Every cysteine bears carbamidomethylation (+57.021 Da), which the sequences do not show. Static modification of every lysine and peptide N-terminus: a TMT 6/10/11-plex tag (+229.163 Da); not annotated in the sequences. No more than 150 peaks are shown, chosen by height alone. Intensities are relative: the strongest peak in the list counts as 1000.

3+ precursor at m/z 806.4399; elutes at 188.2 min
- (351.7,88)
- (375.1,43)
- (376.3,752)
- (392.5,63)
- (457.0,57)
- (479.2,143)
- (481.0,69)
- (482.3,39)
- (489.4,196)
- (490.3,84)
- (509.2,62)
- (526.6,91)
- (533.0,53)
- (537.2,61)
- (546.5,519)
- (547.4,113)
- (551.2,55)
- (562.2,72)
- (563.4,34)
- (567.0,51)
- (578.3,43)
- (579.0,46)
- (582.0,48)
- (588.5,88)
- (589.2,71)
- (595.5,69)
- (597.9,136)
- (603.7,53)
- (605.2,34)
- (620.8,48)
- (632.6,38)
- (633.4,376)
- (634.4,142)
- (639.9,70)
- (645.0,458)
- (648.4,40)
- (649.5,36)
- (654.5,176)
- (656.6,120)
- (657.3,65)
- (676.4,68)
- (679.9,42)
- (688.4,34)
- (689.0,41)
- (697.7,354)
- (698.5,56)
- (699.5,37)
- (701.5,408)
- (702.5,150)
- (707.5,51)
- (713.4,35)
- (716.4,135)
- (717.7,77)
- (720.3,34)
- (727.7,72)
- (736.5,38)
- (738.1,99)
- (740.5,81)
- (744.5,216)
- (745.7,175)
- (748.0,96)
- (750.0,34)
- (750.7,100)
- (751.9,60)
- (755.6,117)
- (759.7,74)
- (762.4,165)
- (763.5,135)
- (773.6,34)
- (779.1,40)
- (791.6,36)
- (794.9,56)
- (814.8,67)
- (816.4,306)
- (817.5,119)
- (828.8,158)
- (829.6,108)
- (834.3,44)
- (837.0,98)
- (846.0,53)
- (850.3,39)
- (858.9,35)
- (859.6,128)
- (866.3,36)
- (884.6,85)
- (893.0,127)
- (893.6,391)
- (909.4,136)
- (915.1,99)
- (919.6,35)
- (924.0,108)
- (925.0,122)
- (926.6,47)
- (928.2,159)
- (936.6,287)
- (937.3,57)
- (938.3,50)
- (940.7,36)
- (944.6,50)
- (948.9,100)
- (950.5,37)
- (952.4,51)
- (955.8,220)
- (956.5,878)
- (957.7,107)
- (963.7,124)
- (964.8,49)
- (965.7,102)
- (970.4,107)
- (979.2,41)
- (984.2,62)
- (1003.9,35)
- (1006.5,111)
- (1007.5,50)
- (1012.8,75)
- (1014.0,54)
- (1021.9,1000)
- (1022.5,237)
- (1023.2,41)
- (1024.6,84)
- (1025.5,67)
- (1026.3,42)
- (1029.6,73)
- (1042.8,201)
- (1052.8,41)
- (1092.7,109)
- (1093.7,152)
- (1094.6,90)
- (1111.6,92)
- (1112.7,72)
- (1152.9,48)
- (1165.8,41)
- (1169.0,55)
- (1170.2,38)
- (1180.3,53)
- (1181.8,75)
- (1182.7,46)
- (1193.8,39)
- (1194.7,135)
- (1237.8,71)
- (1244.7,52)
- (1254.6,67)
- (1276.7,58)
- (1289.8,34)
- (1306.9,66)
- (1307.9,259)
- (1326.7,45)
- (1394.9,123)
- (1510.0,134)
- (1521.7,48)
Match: LLCTVFETLSDFESGLK
ID confidence: confident, 99%
Molecular formula: C104[13C]8H179N21[15N]2O33S
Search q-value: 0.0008
Protein: Small subunit processome component 20 homolog (UTP20, O75691)
Residues: 1409-1425
Identified fragments: 376.3 -> y1, 489.4 -> y2, 490.3 -> y2 isotope, 546.5 -> y3, 547.4 -> y3 isotope, 633.4 -> y4, 634.4 -> y4 isotope, 645.0 -> b9-H2O 2+, 697.7 -> b10 2+, 762.4 -> y5, 816.4 -> b5, 817.5 -> b5 isotope, 909.4 -> y6, 936.6 -> b14 2+, 1006.5 -> y7-H2O, 1007.5 -> y7-H2O isotope, 1021.9 -> b16 2+, 1024.6 -> y7, 1025.5 -> y7 isotope, 1092.7 -> b7, 1111.6 -> y8, 1112.7 -> y8 isotope

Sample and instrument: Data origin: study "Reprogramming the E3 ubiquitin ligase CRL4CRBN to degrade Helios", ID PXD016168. Organism(s): Homo sapiens. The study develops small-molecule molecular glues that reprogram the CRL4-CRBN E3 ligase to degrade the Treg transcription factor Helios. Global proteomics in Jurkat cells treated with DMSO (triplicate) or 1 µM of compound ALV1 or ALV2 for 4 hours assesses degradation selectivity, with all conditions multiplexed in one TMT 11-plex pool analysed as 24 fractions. Sample conditions: run type: fraction series; strain: Jurkat; material: cells; health: T-cell acute lymphoblastic leukemia cell line; time: 4 hours; tmt channels: vehicle (DMSO) x3, ALV1 1 µM, ALV2 1 µM; fraction: 13. Digestion enzyme: trypsin. Acquired on Orbitrap Fusion Lumos with CID. Fragment m/z values are accurate only to about 0.5.